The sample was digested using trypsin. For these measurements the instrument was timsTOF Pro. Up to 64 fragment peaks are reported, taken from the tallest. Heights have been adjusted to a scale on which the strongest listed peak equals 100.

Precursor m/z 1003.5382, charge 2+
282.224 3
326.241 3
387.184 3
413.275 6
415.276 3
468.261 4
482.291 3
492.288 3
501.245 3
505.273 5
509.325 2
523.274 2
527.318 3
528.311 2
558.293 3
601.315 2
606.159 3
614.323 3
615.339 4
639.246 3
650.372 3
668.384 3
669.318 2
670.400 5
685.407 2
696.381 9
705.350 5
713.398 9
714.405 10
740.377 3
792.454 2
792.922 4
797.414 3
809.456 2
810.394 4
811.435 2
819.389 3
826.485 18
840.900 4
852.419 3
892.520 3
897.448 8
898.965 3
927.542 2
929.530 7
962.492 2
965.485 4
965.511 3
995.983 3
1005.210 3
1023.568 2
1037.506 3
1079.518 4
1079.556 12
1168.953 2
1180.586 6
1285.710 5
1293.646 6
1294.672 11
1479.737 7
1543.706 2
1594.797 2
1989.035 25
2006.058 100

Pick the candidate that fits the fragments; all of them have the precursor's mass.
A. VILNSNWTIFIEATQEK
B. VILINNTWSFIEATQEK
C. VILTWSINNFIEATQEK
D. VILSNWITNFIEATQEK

Pick D, VILSNWITNFIEATQEK. Matched fragment ions of the b and y series: 8 for A, 5 for B, 7 for C and 16 for D.

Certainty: 0.99
Annotation:
parent+ 2006.058
b7+ 826.485
b6+ 713.398
b6-NH3+ 696.381
y15++ 897.448
y12+ 1479.737
y10+ 1180.586
y11+ 1293.646
b4+ 413.275
y6+ 705.350
y8+ 965.485
y14++ 840.900
y9+ 1079.518
b5+ 527.318
b3+ 326.241
y5-H2O+ 558.293
y12++ 740.377
LSNW internal 501.245
y3-NH3+ 387.184
y13++ 797.414
b7-NH3+ 809.456
b9-H2O+ 1023.568
b8+ 927.542